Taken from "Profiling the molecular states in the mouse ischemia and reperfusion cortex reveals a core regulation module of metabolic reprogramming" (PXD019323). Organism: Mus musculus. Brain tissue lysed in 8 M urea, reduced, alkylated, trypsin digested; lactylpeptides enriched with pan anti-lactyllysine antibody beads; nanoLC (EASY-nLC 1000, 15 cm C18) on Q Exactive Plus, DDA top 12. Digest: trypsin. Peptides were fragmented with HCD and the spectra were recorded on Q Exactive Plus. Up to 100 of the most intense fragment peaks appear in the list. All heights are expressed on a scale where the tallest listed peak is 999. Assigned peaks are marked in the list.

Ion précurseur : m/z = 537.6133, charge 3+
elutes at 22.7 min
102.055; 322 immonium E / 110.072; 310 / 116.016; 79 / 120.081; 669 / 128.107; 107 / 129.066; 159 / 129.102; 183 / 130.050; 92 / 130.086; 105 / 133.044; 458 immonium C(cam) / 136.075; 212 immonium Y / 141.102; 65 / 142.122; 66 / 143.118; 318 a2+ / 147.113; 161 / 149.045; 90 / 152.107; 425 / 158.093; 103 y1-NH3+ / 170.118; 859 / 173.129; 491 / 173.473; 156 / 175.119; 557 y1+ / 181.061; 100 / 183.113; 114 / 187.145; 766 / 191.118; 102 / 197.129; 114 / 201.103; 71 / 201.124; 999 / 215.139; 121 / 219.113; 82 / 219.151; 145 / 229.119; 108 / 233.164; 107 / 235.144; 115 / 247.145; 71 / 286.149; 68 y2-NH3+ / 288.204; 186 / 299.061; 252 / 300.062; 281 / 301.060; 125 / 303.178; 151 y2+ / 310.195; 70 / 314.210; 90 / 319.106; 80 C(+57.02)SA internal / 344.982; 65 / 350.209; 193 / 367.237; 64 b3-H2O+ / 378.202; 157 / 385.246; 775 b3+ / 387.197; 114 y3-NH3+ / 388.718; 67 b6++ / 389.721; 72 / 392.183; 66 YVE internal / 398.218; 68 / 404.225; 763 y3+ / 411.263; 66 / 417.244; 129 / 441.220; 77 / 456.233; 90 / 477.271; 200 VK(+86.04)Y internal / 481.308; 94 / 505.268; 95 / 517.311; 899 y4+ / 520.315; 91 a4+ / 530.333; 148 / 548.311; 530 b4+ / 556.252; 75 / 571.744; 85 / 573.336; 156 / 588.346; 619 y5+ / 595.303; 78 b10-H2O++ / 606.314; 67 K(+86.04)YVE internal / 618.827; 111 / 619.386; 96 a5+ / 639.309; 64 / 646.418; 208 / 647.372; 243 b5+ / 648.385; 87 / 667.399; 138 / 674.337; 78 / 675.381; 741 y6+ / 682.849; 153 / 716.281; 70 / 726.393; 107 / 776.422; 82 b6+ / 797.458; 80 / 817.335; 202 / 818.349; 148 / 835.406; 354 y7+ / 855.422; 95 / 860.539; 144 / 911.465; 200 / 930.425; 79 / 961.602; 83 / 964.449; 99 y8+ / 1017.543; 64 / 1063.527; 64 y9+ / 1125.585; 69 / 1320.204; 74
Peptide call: AVK(+86.04)YVEC(+57.02)SALTQR
Assignment confidence: 0.90
PTMs: hydroxyisobutyrylation on K3 and carbamidomethylation on C7
Molecular formula: C69H115N19O23S
Mass error: +2.9 ppm
Share of listed intensity explained: 41%